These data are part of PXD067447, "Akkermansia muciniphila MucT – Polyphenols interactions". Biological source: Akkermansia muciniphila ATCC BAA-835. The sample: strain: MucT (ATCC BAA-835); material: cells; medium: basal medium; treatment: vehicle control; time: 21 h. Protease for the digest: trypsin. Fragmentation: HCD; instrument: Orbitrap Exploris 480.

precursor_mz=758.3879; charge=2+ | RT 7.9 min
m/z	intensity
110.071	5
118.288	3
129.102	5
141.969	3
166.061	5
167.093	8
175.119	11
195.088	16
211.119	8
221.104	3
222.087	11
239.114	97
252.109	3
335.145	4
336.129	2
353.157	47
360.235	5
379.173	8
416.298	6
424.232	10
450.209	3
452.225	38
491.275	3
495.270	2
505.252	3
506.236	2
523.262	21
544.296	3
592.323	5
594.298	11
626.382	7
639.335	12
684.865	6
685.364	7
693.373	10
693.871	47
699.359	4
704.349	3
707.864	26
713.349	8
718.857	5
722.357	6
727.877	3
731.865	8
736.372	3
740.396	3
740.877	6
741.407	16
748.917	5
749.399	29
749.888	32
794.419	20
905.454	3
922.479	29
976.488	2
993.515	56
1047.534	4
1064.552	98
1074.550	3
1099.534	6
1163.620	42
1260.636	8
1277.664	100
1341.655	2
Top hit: THNVAAQTTTMGKR 99%
PTMs: none | Theoretical neutral mass: 1514.7624 Da | Mass error: -0.7 ppm | Share of listed intensity explained: 72% | Cleavages seen: 12 of 13 | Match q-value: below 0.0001 | Protein match: Adenylosuccinate lyase (Amuc_1941, B2UNN8) | Precursor neutral mass: 1514.761 Da
Annotated peaks:
- 110.071: immonium H
- 175.119: y(1)
- 211.119: a(2)
- 221.104: b(2)-H2O
- 239.114: b(2)
- 252.109: HN internal
- 335.145: b(3)-H2O
- 336.129: b(3)-NH3
- 353.157: b(3)
- 360.235: y(3)
- 424.232: a(4)
- 452.225: b(4)
- 491.275: y(4)
- 495.270: a(5)
- 505.252: b(5)-H2O
- 506.236: b(5)-NH3
- 523.262: b(5)
- 592.323: y(5)
- 594.298: b(6)
- 639.335: y(12)++
- 693.373: y(6)
- 704.349: b(7)-H2O
- 707.864: y(13)++
- 722.357: b(7)
- 794.419: y(7)
- 905.454: y(8)-NH3
- 922.479: y(8)
- 976.488: y(9)-NH3
- 993.515: y(9)
- 1047.534: y(10)-NH3
- 1064.552: y(10)
- 1163.620: y(11)
- 1260.636: y(12)-NH3
- 1277.664: y(12)
- 1341.655: b(13)